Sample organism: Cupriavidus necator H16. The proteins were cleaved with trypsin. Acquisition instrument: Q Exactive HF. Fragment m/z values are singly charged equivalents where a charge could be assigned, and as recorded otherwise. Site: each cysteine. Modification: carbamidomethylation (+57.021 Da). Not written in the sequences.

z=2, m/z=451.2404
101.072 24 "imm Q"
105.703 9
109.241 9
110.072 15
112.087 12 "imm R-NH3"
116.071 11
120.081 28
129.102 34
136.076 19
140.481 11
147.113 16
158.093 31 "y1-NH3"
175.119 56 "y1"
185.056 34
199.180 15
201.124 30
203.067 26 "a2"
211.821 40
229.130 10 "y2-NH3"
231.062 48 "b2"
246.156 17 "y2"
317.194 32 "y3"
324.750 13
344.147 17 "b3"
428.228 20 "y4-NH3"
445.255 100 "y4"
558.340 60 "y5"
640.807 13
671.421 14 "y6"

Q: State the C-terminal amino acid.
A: It is arginine (R).

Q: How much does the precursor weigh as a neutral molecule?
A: First m/z − 1.00728, then × 2: 900.466 Da.

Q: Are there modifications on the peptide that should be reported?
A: None to report.

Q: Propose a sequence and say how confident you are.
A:
1. DDLLQAAR [0.99]

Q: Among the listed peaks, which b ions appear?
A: b2 and b3.